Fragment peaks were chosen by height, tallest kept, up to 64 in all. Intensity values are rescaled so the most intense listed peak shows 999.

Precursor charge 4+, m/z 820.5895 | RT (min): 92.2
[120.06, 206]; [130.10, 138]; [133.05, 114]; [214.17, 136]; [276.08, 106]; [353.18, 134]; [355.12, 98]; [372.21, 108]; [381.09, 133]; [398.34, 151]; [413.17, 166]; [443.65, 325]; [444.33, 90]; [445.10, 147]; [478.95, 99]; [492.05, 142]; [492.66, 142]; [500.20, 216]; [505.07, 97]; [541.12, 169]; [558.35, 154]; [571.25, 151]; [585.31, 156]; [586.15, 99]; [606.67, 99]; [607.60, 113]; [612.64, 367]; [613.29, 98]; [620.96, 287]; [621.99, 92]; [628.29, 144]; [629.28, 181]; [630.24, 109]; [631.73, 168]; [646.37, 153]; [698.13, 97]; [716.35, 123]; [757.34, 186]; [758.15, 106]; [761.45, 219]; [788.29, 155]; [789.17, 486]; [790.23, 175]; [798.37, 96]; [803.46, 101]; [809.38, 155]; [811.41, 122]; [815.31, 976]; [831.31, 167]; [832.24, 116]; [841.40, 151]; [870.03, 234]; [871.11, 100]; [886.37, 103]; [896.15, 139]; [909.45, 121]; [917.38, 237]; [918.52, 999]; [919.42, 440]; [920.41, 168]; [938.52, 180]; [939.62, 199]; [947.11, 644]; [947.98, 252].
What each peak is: y2+ +TR 276.08, y3+ +H 413.17, y4+ +S 500.20, y5+ +Q 628.29, y6+ +E 757.34, y7+ +C(+57.02) 917.38, y12++ 761.45, y13++ +C(+57.02) 841.40, y14++ +G 870.03, y15++ +P 918.52, y15+++ 612.64, y16++ +G 947.11, b3+ +FC(+57.02)H 445.10, b5+ +LA 629.28, b6+ +C(+57.02) 789.17, b7+ +P 886.37, b7++ 443.65, b9++ +PW 585.31, b10++ +A 620.96, immonium F 120.06, y6+ isotope 758.15, b6+ isotope 790.23
Interpretation: FC(+57.02)HLAC(+57.02)PPWAFGPGC(+57.02)SEDC(+57.02)LC(+57.02)EQSHTR
Estimated confidence: very strong
Competing matches: nothing close
Calculated monoisotopic mass: 3278.3249 Da
Explained intensity: 47%
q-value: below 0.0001
From protein: Multiple epidermal growth factor-like domains protein 6 (Megf6, Q80V70)
Organism: Mus musculus
Precursor neutral mass: 3278.329 Da
Residues whose order the peaks leave open: F1-H3, L4-A5, P8-W9, S16-L20, T26-R27

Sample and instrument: Sample from Mus musculus. Sample details: material: foetal testis; time: embryonic day 16.5; genotype: Spocd1 HA-tagged (Spocd1HA/+); treatment: benzonase; extract: anti-HA immunoprecipitation. The protease here was trypsin. Setup: Orbitrap Fusion Lumos, HCD. Fragment tolerance: 0.5 m/z.